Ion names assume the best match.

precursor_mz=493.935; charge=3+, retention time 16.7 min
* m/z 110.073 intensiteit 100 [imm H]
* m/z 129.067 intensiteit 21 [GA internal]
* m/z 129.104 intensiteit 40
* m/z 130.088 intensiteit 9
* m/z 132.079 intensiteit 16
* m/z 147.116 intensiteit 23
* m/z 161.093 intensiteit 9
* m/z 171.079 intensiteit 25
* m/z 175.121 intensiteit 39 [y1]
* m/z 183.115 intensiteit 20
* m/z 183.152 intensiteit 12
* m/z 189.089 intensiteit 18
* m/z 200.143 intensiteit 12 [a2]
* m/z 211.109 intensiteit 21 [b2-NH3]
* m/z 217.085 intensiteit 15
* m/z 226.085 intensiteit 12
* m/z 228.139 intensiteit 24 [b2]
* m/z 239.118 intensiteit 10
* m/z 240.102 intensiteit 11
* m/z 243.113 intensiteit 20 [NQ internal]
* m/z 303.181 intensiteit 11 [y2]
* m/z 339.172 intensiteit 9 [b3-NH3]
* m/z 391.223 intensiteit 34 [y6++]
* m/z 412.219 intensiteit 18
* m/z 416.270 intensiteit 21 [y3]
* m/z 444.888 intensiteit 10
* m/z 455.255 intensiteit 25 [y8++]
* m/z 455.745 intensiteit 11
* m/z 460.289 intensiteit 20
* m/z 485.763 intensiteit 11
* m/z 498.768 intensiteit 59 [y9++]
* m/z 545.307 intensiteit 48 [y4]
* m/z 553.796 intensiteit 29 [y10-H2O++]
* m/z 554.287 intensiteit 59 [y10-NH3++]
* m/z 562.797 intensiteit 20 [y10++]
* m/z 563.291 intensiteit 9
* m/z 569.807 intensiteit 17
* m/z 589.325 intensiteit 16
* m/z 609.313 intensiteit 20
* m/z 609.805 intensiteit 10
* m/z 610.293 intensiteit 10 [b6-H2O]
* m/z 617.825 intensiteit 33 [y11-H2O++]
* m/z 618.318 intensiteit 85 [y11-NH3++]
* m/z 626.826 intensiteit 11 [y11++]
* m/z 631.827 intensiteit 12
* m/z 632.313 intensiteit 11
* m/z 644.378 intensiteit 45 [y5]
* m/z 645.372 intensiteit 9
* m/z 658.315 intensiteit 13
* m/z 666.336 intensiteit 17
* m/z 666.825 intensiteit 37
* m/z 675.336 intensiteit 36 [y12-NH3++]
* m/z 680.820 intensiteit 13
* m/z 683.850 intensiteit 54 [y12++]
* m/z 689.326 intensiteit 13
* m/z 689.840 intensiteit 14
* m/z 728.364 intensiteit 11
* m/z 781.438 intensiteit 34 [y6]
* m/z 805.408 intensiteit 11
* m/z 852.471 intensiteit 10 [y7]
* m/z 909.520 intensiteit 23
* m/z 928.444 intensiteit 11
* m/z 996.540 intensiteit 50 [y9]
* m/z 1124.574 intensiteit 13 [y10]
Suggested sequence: INQQSGAHVELQR
Conf.: 99%
Molecular formula: C61H102N22O21 | Bonds covered: 12 of 12 | Protein's organism: Homo sapiens | Neutral mass: 1478.783 Da | Termini: one end was not made by the enzyme

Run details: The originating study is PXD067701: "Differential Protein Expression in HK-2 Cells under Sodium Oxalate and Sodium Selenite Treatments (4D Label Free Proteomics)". The sample was prepared from Homo sapiens. Sample conditions: strain: HK-2; material: cells. Proteolysis was carried out with trypsin. Data were collected with HCD fragmentation on Q Exactive.